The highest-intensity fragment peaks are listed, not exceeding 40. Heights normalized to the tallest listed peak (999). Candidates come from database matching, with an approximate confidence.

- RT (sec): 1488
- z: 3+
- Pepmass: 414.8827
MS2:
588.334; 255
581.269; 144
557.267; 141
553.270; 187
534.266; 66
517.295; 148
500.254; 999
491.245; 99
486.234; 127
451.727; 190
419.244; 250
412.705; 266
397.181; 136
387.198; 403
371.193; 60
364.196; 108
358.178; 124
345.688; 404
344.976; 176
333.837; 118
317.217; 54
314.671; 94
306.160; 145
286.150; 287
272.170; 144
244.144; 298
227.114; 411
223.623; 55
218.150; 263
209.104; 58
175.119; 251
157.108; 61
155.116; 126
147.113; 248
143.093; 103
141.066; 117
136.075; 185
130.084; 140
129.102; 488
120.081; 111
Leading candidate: SRPPDRDFPR
Conf.: confident
Could also be: none
Mods: none; Monoisotopic mass: 1241.6265 Da; Precursor error: -0.2 ppm; From protein: Serine hydrolase BPHL (Bphl, Q8R164); Position in protein: 102-111
Peak identities: {"120.08": "Imm-F", "157.11": "y(1)-H2O", "175.12": "y(1)", "227.11": "b(2)-NH3", "244.14": "b(2)", "272.17": "y(2)", "333.84": "y(8) 3+", "345.69": "y(5) 2+", "412.71": "b(7) 2+", "419.24": "y(3)", "451.73": "y(7) 2+", "486.23": "b(8) 2+", "491.25": "y(8)-H2O 2+", "500.25": "y(8) 2+", "534.27": "y(4)", "553.27": "b(5)", "581.27": "int. PPDRD"}

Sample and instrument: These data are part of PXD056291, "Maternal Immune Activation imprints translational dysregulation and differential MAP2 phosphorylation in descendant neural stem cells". Source species: Mus musculus. For digestion, trypsin was used. Data acquired on Q Exactive.